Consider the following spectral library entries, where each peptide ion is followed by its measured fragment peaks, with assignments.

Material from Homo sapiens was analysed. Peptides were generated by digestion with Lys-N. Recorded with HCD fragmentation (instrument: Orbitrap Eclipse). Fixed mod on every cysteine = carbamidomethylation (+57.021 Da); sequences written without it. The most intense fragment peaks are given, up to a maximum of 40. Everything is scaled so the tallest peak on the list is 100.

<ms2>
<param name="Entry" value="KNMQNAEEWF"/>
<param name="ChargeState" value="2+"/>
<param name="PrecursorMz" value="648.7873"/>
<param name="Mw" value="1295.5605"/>
<mz>120.080 129.102 130.065 132.080 136.076 144.081 156.077 159.075 159.091 166.086 170.060 187.086 229.023 241.081 259.093 270.122 298.116 330.127 335.138 352.163 440.193 444.177 445.189 485.219 502.247 616.290 670.297 687.326 750.383 788.376 799.343 816.372 817.361 837.337 911.386 917.414 927.408 928.380 945.406 947.402</mz>
<intensity>46 26 15 6 4 5 8 5 100 35 3 11 12 3 3 3 4 4 31 10 3 3 4 3 3 6 5 10 3 3 4 14 7 3 3 5 3 12 37 5</intensity>
<ion>"imm. F" "" "" "" "" "" "" "" "imm. W" "y1" "" "" "" "internal-EE-H2O" "internal-EE" "" "" "" "" "y2" "" "internal-NAEE" "internal-MQNA" "b4-NH3" "b4" "b5" "b6-NH3" "b6" "" "a7" "b7-NH3" "b7" "" "" "" "a8" "b8-H2O" "b8-NH3" "b8" ""</ion>
</ms2>
Conf.: 99%